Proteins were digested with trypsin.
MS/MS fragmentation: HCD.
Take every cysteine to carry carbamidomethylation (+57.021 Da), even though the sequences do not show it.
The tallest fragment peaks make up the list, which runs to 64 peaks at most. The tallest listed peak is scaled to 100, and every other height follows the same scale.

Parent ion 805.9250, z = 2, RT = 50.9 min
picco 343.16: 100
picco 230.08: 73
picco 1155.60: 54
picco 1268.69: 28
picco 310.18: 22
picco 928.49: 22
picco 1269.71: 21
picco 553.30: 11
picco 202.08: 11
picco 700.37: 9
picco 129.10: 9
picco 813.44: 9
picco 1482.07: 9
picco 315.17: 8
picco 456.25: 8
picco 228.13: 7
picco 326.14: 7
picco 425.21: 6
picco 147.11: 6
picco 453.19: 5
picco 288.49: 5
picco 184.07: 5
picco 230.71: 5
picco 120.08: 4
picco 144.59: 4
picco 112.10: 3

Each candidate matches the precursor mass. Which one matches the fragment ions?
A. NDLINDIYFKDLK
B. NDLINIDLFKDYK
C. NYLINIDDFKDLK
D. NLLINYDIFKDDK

B

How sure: 0.99
Annotation: y1 (147.11), y2 (310.18), y3 (425.21), y4 (553.30), y5 (700.37), y6 (813.44), y7 (928.49), y9 (1155.60), y10 (1268.69), b2 (230.08), b3 (343.16), b4 (456.25), y1-H2O (129.10), b3-NH3 (326.14), a2 (202.08), a3 (315.17), int(IN) (228.13), immonium F (120.08)